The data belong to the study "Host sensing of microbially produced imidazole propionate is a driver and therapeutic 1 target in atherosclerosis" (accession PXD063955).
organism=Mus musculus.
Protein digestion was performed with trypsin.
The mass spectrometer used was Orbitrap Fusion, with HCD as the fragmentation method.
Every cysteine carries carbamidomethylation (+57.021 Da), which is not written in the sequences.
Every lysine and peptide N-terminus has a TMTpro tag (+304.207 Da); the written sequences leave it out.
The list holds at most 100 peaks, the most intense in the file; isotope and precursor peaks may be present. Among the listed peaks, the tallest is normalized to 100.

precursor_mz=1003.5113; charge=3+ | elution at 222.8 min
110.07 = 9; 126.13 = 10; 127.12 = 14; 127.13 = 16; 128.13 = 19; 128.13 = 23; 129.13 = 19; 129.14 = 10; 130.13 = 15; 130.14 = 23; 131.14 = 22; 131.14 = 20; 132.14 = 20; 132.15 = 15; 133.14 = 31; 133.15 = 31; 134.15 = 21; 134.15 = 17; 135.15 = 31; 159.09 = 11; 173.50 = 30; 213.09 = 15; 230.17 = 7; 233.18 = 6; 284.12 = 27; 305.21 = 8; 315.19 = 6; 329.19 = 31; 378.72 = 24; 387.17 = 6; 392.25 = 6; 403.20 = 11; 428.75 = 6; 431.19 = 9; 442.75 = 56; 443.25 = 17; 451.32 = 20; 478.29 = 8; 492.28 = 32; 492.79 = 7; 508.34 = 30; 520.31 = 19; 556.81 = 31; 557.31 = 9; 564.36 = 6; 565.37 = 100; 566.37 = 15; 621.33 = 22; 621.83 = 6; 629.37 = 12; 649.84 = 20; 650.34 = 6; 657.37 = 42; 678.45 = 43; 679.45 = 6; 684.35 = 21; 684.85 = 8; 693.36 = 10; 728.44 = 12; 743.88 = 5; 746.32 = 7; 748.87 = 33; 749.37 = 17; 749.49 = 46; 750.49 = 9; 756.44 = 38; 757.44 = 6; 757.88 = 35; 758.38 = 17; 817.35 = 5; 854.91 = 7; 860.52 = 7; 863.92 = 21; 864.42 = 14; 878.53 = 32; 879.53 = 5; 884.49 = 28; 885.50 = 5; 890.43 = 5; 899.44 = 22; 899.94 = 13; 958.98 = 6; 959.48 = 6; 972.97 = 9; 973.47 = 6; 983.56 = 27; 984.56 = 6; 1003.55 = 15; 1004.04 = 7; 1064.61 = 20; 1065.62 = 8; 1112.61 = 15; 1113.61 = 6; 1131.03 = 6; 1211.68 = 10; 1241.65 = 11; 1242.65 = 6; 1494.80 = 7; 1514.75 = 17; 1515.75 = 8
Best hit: SQHVQVEEGSEPDAFWEALGGK, confident
Calculated monoisotopic mass: 3007.5173 Da | Share of listed intensity explained: 92% | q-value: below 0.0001 | Protein: Gelsolin (Gsn, P13020) | Organism: Mus musculus | Observed mass: 3007.512 Da | Residues the ladder does not order: P12-D13
Matched peaks: 451.32 -> y_1; 508.34 -> y_2; 565.37 -> y_3; 678.45 -> y_4; 749.49 -> y_5; 878.53 -> y_6; 1064.61 -> y_7; 1211.68 -> y_8; 1494.80 -> y_11; 392.25 -> b_1; 520.31 -> b_2; 657.37 -> b_3; 329.19 -> b_3(2+); 756.44 -> b_4; 378.72 -> b_4(2+); 884.49 -> b_5; 442.75 -> b_5(2+); 983.56 -> b_6; 492.28 -> b_6(2+); 1112.61 -> b_7; 556.81 -> b_7(2+); 1241.65 -> b_8; 621.33 -> b_8(2+); 649.84 -> b_9(2+); 693.36 -> b_10(2+); 1514.75 -> b_11; 757.88 -> b_11(2+); 863.92 -> b_13(2+); 899.44 -> b_14(2+); 972.97 -> b_15(2+); 860.52 -> y_6-H2O; 684.35 -> b_10-H2O(2+); 748.87 -> b_11-H2O(2+); 854.91 -> b_13-H2O(2+); 890.43 -> b_14-H2O(2+); 629.37 -> a_3; 728.44 -> a_4; 213.09 -> internal-PD; 284.12 -> internal-PDA; 387.17 -> internal-WEA; 431.19 -> internal-PDAF; 746.32 -> internal-PDAFWE; 110.07 -> Imm-H; 159.09 -> Imm-W; 305.21 -> cleaved tag; 126.13 -> tag reporter; 127.12 -> tag reporter; 127.13 -> tag reporter; 128.13 -> tag reporter; 128.13 -> tag reporter; 129.13 -> tag reporter; 129.14 -> tag reporter; 130.13 -> tag reporter; 130.14 -> tag reporter; 131.14 -> tag reporter; 131.14 -> tag reporter; 132.14 -> tag reporter; 132.15 -> tag reporter; 133.14 -> tag reporter; 133.15 -> tag reporter; 134.15 -> tag reporter; 134.15 -> tag reporter; 135.15 -> tag reporter; 443.25 -> b_5(2+) iso1; 492.79 -> b_6(2+) iso1; 557.31 -> b_7(2+) iso1; 566.37 -> y_3 iso1; 621.83 -> b_8(2+) iso1; 650.34 -> b_9(2+) iso1; 679.45 -> y_4 iso1; 684.85 -> b_10-H2O(2+) iso1; 749.37 -> b_11-H2O(2+) iso1; 750.49 -> y_5 iso1; 757.44 -> b_4 iso1; 758.38 -> b_11(2+) iso1; 864.42 -> b_13(2+) iso1; 879.53 -> y_6 iso1; 885.50 -> b_5 iso1; 899.94 -> b_14(2+) iso1; 973.47 -> b_15(2+) iso1; 984.56 -> b_6 iso1; 1065.62 -> y_7 iso1; 1113.61 -> b_7 iso1; 1242.65 -> b_8 iso1; 1515.75 -> b_11 iso1